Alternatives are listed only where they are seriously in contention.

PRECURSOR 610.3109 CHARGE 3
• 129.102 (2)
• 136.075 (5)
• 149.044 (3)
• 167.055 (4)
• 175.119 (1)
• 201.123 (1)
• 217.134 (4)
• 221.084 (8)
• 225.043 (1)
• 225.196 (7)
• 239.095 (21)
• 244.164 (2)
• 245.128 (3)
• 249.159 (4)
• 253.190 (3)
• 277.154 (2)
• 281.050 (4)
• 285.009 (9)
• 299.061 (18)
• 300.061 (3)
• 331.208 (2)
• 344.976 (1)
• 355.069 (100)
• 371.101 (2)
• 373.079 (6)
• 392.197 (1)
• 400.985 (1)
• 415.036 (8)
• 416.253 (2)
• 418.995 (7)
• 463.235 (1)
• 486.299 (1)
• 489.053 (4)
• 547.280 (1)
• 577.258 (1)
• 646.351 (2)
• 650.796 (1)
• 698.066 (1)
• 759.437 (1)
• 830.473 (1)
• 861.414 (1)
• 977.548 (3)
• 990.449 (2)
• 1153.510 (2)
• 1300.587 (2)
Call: [+26.0157]-ILYLFYEDMKENPK
Reliability: 40%
Alternatives: other (60%)
Precursor neutral mass: 1827.911 Da
Peaks accounted for: 244.16 (y(2)); 861.41 (y(7)); 990.45 (y(8)); 1153.51 (y(9)); 577.26 (y(9)^2); 1300.59 (y(10)); 650.80 (y(10)^2); 253.19 (b(2)); 416.25 (b(3)); 129.10 (y(1)-18); 225.20 (a(2)); 136.08 (Y immonium)

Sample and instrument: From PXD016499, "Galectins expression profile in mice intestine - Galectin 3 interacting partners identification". The specimen is from Mus musculus. Experimental condition: strain: C57BL/6; material: jejunum enterocytes. Digestion: trypsin. The fragmentation method was HCD.